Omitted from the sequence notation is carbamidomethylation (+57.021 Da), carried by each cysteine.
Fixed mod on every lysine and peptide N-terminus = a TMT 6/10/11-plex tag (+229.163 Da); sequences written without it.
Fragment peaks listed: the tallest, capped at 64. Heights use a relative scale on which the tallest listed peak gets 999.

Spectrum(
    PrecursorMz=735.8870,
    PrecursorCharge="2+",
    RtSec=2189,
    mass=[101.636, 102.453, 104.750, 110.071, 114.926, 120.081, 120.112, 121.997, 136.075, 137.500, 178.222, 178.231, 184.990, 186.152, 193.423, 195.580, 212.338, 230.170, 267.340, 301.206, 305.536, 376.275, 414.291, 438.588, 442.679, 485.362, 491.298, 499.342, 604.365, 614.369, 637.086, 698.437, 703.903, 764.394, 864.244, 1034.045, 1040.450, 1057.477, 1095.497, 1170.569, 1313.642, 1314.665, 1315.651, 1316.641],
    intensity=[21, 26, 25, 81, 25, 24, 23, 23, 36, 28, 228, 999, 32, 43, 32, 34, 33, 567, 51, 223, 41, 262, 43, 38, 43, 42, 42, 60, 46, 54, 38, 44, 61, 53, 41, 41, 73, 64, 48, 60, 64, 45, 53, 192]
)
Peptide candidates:
- ALW[+3.9949]CSEDK	90%
PTMs: oxidation to kynurenine on W3; Chemical formula: C58[13C]8H105N13[15N]2O20S; Precursor error: +0.3 ppm; Explained intensity: 36%; Cleavages seen: 6 of 7; From protein: Serine-threonine kinase receptor-associated protein (Strap, Q5XIG8); Residues: 149-156; Organism: Rattus norvegicus; Precursor neutral mass: 1469.759 Da
Peaks accounted for: cleaved tag (230.170), b1 (301.206), y1 (376.275), b2 (414.291), y2 (491.298), b3 (604.365), b4 (764.394), y6-NH3 (1040.450), y6 (1057.477), b7 (1095.497), y7 (1170.569)

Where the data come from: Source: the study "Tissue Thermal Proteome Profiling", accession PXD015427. Species sampled: Rattus norvegicus. Cleaved with trypsin. How were the spectra acquired? On Q Exactive, using HCD.